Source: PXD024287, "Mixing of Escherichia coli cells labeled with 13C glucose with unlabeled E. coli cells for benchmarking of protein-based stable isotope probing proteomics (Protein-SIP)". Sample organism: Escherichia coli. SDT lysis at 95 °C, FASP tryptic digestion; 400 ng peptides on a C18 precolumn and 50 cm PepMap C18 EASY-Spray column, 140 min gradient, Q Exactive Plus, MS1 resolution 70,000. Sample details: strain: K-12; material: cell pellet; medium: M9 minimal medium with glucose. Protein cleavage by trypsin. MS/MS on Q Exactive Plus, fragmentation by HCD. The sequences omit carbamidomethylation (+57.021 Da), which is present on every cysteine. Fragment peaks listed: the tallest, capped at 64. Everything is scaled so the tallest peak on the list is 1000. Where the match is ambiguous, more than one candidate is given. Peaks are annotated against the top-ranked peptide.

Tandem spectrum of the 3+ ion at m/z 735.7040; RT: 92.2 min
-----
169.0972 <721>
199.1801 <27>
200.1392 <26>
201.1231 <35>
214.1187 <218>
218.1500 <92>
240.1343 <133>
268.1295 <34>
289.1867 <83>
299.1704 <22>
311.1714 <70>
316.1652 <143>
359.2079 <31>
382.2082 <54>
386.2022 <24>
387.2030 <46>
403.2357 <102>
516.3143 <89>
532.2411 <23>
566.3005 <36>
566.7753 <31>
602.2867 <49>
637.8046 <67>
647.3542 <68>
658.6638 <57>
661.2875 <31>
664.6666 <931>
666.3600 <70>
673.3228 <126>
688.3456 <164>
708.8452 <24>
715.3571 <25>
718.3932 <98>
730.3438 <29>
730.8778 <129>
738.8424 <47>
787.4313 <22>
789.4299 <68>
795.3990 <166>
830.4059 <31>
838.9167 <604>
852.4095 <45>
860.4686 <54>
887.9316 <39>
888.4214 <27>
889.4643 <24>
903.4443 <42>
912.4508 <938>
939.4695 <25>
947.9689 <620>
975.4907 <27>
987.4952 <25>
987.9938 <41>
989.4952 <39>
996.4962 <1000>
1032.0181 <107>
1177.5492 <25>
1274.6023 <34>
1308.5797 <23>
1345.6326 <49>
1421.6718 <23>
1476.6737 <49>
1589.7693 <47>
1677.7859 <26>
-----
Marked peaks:
996.4962: y19^2+
912.4508: y17^2+
664.6666: y19^3+
169.0972: AP internal
947.9689: y18^2+
838.9167: y16^2+
214.1187: b3
795.3990: y15^2+
688.3456: y20^3+
316.1652: PAF internal
240.1343: AAP internal
730.8778: y14^2+
673.3228: b13^2+
1032.0181: y20^2+
718.3932: y7
218.1500: y2
516.3143: y5
289.1867: y3
666.3600: y13^2+
311.1714: b4
647.3542: y6
789.4299: y8
860.4686: y9
382.2082: b5
1345.6326: b13
387.2030: APAF internal
903.4443: y17-H2O^2+
987.9938: y19-H2O^2+ isotope
566.3005: y11^2+
201.1231: y2-NH3
830.4059: y16-NH3^2+
661.2875: PAFSEE internal
975.4907: y10
200.1392: y2-H2O
987.4952: y19-H2O^2+
386.2022: y4-NH3
708.8452: b14^2+
532.2411: PAFSE internal
299.1704: INA internal
Matches:
- AAAPAFSEESIRDAAAMINAAK - 99%
Modifications: none
Theoretical neutral mass: 2204.0896 Da
Matched intensity: 88%
Bonds covered: 17 of 21
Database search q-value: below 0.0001
Protein match: Acetolactate synthase isozyme 1 large subunit (ilvB, P08142)
Species: Escherichia coli
Residues whose order the peaks leave open: S10-I11, I18-N19, A21-K22